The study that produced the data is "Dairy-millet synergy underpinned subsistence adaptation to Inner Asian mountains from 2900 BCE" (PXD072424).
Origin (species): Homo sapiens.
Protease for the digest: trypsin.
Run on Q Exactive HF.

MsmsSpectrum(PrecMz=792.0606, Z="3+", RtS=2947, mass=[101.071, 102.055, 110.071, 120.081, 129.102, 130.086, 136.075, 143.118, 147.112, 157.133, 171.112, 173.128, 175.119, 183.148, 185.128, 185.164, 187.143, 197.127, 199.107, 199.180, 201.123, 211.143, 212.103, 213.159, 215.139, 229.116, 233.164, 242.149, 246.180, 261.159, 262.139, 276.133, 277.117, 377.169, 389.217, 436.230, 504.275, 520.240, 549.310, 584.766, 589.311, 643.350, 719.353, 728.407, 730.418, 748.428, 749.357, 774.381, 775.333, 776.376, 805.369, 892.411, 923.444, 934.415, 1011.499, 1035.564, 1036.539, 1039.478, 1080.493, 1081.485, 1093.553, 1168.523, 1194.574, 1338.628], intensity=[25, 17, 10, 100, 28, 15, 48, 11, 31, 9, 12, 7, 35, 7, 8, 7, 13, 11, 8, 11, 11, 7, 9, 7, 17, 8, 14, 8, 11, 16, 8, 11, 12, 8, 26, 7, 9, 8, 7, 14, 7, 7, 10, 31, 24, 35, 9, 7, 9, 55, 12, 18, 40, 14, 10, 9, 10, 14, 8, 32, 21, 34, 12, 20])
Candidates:
- YSDRPTTAFELGLFGSQEEVK (99%)
Mods: none
Matched intensity: 57%
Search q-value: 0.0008
Organism: Homo sapiens
Precursor neutral mass: 2373.160 Da
Annotated peaks:
  120.081 imm(F)
  776.376 y7
  136.075 imm(Y)
  923.444 y8
  1168.523 b10
  147.112 y1
  129.102 y1-H2O
  101.071 imm(Q)
  1093.553 y10
  1338.628 b12
  892.411 b8
  102.055 imm(E)
  261.159 internal LF
  130.086 y1-NH3
  233.164 internal LF-CO
  584.766 b10 2+
  1039.478 b9
  277.117 internal FE
  171.112 internal LG
  143.118 internal LG-CO
  201.123 internal EV-CO
  246.180 y2
  1036.539 y9
  719.353 y6
  520.240 b9 2+
  229.116 internal EV
  199.107 internal PT